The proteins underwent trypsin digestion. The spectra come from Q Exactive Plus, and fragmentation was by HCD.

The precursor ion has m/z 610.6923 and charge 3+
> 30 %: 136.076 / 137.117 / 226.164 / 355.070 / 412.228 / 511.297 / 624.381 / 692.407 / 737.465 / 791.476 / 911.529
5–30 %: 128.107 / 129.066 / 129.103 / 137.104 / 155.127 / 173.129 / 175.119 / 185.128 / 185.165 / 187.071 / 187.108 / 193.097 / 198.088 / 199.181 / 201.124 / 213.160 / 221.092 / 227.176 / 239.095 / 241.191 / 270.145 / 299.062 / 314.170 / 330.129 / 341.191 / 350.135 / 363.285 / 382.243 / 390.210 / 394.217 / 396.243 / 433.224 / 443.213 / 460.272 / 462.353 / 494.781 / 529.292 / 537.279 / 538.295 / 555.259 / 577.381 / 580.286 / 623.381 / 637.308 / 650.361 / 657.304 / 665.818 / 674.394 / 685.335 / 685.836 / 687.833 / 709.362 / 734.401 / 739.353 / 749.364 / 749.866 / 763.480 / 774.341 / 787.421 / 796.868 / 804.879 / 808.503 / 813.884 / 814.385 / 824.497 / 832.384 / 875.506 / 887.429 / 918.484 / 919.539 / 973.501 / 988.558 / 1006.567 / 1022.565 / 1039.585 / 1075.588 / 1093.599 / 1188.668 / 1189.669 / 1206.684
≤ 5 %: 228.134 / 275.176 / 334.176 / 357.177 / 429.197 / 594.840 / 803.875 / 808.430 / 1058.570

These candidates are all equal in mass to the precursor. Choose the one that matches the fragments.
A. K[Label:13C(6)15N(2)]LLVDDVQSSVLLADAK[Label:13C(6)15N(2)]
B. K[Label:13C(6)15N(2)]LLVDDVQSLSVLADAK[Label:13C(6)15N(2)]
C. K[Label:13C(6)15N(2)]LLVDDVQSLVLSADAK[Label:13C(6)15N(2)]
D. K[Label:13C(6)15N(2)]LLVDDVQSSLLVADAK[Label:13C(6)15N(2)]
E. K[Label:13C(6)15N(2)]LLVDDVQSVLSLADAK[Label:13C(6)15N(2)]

The answer is D, K[Label:13C(6)15N(2)]LLVDDVQSSLLVADAK[Label:13C(6)15N(2)]. Matched b and y ions: 19 for A, 19 for B, 17 for C, 21 for D and 17 for E.

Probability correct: 99%
Identified fragments: 137.117: y1-H2O, 155.127: y1, 173.129: int. SL-CO, 185.165: int. LV-CO, 187.071: int. AD, 199.181: int. LL-CO, 201.124: int. SL, 213.160: int. LV, 226.164: y2, 227.176: int. LL, 228.134: int. VQ, 330.129: int. VDD, 341.191: y3, 357.177: int. VADA, 363.285: b3, 394.217: y4-H2O, 396.243: b7++, 412.228: y4, 429.197: int. VDDV, 443.213: int. LVDD, 460.272: b8++, 462.353: b4, 494.781: b9-H2O++, 511.297: y5, 538.295: b10-H2O++, 577.381: b5, 594.840: b11-H2O++, 624.381: y6, 674.394: b6-H2O, 692.407: b6, 737.465: y7, 763.480: a7, 791.476: b7, 824.497: y8, 911.529: y9, 919.539: b8, 988.558: b9-H2O, 1006.567: b9, 1022.565: y10-NH3, 1039.585: y10, 1075.588: b10-H2O, 1093.599: b10, 1188.668: b11-H2O, 1189.669: b11-H2O M+1, 1206.684: b11